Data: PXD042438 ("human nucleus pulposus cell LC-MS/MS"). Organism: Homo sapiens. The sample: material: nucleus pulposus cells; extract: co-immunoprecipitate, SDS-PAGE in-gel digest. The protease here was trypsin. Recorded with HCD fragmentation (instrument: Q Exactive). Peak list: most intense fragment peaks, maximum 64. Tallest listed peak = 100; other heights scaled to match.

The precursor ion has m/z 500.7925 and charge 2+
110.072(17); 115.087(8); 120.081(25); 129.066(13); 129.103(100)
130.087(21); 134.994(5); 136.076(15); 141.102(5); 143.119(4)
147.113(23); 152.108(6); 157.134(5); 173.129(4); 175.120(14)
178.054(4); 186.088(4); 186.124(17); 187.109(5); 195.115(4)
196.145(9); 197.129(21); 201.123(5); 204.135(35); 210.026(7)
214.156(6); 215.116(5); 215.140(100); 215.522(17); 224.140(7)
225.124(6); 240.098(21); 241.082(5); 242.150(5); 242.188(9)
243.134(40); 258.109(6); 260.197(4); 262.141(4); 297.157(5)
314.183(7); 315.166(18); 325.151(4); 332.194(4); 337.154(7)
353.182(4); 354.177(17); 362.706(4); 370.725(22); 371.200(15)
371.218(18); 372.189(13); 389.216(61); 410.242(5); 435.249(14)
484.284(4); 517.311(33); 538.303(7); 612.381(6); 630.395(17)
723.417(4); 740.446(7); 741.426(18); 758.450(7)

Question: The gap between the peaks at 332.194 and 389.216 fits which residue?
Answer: Subtraction gives 57.022, which matches the residue mass of glycine (G) (57.021).

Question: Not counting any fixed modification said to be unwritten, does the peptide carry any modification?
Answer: No, nothing to report.

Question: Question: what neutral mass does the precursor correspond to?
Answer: 999.570 Da, obtained as 2 × (m/z − 1.00728).

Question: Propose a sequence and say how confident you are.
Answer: LEQLKGQGK
Reliability: high

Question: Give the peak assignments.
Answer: 147.113 is y1 +K, 204.135 is y2 +G, 332.194 is y3 +Q, 389.216 is y4 +G, 195.115 is y4++, 517.311 is y5 +K, 630.395 is y6 +L, 758.450 is y7 +Q, 243.134 is b2 +LE, 484.284 is b4 +QL, 129.103 is y1-H2O, 130.087 is y1-NH3, 186.124 is y2-H2O, 187.109 is y2-NH3, 314.183 is y3-H2O, 315.166 is y3-NH3, 372.189 is y4-NH3, 741.426 is y7-NH3, 371.218 is y7-NH3++, 435.249 is y8-H2O++, 225.124 is b2-H2O, 353.182 is b3-H2O, 215.140 is a2, 186.088 is int GQ, 214.156 is int QL-CO, 240.098 is int EQ-H2O, 242.150 is int QL, 242.188 is int LK, 258.109 is int EQ

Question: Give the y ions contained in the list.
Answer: y1, y2, y3, y4, y5, y6 and y7.

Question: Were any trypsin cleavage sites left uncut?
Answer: 1 left uncut: after K5.

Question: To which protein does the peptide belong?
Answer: Vimentin (VIM, P08670), residues 135 to 143.

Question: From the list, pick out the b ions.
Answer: b2 and b4.